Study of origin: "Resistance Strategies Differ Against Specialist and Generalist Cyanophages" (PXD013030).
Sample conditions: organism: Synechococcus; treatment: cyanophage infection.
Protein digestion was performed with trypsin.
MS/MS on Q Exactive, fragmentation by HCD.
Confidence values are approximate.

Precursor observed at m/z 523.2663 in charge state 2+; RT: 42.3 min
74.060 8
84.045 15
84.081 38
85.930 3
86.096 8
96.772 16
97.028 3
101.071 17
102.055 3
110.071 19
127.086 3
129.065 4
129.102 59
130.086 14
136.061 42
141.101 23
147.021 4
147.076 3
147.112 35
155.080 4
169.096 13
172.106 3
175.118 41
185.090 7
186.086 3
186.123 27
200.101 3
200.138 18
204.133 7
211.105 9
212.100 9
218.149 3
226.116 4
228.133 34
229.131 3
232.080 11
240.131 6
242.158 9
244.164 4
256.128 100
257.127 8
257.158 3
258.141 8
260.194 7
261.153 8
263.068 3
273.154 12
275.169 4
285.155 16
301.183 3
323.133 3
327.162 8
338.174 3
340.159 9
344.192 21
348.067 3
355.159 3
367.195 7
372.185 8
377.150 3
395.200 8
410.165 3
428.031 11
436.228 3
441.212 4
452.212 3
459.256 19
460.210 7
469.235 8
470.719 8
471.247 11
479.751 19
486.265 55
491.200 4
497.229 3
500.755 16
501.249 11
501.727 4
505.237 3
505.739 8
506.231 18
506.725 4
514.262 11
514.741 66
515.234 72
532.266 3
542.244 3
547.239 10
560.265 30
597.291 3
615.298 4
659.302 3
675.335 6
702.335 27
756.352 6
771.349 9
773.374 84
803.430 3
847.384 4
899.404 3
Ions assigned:
- y(1), 147.112
- y(2), 275.169
- y(4), 486.265
- y(5), 615.298
- y(6), 702.335
- y(7), 773.374
- y(8)++, 479.751
- b(2), 273.154
- b(3), 344.192
- b(5), 560.265
- b(7), 771.349
- b(8), 899.404
- y(1)-H2O, 129.102
- y(1)-NH3, 130.086
- y(2)-H2O, 257.158
- y(2)-NH3, 258.141
- y(3)-NH3, 372.185
- y(4)-NH3, 469.235
- y(5)-H2O, 597.291
- y(7)-NH3, 756.352
- b(2)-NH3, 256.128
- b(3)-NH3, 327.162
- b(8)-H2O++, 441.212
- a(5), 532.266
- p-H2O++, 514.262
- internal PNQ, 340.159
- imm E-H2O, 84.045
- imm K-NH3, 84.081
- imm Q, 101.071
- imm E, 102.055
Possible identities:
#1 SK[Carbamidomethyl]ASEPNQK (confidence 70%)
#2 [Carbamidomethyl]-SKASEPNQK (confidence 5%)
The fragments leave the site open.